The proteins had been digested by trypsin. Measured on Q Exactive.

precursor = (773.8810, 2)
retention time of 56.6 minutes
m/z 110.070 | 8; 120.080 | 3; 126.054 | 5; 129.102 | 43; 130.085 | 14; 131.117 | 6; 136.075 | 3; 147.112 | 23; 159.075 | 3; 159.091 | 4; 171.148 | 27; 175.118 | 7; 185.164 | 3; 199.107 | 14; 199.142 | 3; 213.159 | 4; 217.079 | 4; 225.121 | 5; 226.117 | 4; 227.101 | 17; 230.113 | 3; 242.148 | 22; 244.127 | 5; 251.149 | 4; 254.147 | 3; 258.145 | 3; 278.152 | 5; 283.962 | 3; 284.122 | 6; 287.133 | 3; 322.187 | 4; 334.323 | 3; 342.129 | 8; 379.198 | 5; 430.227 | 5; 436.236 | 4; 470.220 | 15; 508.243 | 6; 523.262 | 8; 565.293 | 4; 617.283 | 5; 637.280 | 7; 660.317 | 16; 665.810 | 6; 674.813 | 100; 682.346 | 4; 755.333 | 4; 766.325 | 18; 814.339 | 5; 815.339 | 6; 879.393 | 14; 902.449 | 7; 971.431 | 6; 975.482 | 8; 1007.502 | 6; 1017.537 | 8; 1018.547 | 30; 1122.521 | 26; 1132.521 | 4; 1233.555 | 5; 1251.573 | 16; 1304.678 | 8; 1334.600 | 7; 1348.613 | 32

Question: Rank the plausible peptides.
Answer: VVPEDKLEEETMK [highly likely, 90%]

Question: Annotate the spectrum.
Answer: 129.102 -> y1-H2O; 130.085 -> y1-NH3; 147.112 -> y1; 171.148 -> a2; 199.107 -> internal-PE-CO; 199.142 -> b2; 227.101 -> internal-PE; 244.127 -> internal-DK; 278.152 -> y2; 342.129 -> internal-PED; 379.198 -> y3; 470.220 -> internal-PEDK; 508.243 -> y4; 617.283 -> y10-H2O^2+; 637.280 -> y5; 665.810 -> y11-H2O^2+; 674.813 -> y11^2+; 766.325 -> y6; 879.393 -> y7; 1007.502 -> y8; 1122.521 -> y9; 1233.555 -> y10-H2O; 1251.573 -> y10; 1348.613 -> y11

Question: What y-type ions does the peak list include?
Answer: y1, y2, y3, y4, y5, y6, y7, y8, y9, y10 and y11.

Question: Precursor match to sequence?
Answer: Theoretical m/z = 773.8871, thus error = -7.9 ppm.

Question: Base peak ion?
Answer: The identity of the m/z 674.813 peak is y11^2+: the last 11 residues (PEDKLEEETMK), charge 2+.